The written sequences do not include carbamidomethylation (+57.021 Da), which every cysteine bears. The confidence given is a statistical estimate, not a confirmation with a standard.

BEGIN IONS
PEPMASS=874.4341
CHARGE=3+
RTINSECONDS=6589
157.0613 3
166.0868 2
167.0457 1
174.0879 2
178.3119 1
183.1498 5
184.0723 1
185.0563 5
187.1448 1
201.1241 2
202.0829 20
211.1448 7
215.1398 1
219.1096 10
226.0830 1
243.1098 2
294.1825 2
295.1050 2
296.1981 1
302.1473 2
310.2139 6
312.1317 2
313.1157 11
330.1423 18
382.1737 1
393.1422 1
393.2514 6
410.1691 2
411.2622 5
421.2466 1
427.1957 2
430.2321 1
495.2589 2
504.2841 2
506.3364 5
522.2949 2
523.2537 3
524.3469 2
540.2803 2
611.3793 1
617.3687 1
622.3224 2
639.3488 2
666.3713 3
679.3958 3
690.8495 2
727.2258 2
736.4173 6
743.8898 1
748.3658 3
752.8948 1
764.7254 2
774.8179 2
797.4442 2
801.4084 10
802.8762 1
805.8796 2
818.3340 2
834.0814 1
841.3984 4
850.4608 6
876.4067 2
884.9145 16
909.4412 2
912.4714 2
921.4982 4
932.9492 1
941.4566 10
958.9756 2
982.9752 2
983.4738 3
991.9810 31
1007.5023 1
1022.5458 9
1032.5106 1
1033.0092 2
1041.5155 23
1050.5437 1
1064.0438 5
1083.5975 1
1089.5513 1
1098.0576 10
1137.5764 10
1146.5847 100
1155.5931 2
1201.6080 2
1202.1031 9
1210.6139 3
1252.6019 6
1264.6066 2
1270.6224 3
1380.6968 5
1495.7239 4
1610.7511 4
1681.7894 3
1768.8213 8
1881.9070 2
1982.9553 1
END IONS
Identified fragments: 166.09 -> y_1, 174.09 -> a_2, 183.15 -> internal PI-CO, 184.07 -> b_2-H2O, 185.06 -> b_2-NH3, 187.14 -> internal TI-CO, 201.12 -> internal VT, 202.08 -> b_2, 211.14 -> internal PI, 215.14 -> internal TI, 243.11 -> internal NQ, 302.15 -> a_3, 310.21 -> internal PIV, 312.13 -> b_3-H2O, 313.12 -> b_3-NH3, 330.14 -> b_3, 410.17 -> b_4-NH3, 411.26 -> internal PIVT, 427.20 -> b_4, 523.25 -> b_5-NH3, 524.35 -> internal PIVTI, 540.28 -> b_5, 611.38 -> internal PIVTIS, 622.32 -> b_6-NH3, 639.35 -> b_6, 679.40 -> y_5, 690.85 -> y_12^2+, 736.42 -> y_6, 748.37 -> y_13^2+, 764.73 -> y_21^3+, 805.88 -> y_14^2+, 841.40 -> y_15^2+, 850.46 -> y_7, 876.41 -> y_16-NH3^2+, 884.91 -> y_16^2+, 921.50 -> y_8, 932.95 -> y_17-NH3^2+, 941.46 -> y_17^2+, 982.98 -> y_18-H2O^2+, 983.47 -> y_18-NH3^2+, 991.98 -> y_18^2+, 1022.55 -> y_9, 1032.51 -> y_19-H2O^2+, 1033.01 -> y_19-NH3^2+, 1041.52 -> y_19^2+, 1089.55 -> y_20-NH3^2+, 1098.06 -> y_20^2+, 1137.58 -> y_10, 1146.58 -> y_21^2+, 1201.61 -> y_22-H2O^2+, 1202.10 -> y_22-NH3^2+, 1210.61 -> y_22^2+, 1252.60 -> y_11, 1380.70 -> y_12, 1495.72 -> y_13, 1610.75 -> y_14, 1681.79 -> y_15, 1768.82 -> y_16, 1881.91 -> y_17, 1982.96 -> y_18
Putative IDs:
1. SNQPIVTISADDKDDTANGPRFIF (confidence 99%)
Modified residues: none
Monoisotopic mass: 2620.2769 Da
Precursor mass error: +1.4 ppm
Explained intensity: 82%
Backbone bonds with an ion: 19 of 23
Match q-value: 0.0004
Taxon: Homo sapiens
Order not shown by the fragments: S1-N2, P20-I23

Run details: Species of origin: Homo sapiens. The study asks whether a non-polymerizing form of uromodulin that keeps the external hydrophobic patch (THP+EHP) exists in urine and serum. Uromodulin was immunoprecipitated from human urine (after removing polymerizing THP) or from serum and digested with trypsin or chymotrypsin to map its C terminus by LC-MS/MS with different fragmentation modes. The sample: method: Orbitrap Fusion Lumos, chymotrypsin digest, EThcD. The digestion used chymotrypsin. Method used for fragmentation: HCD.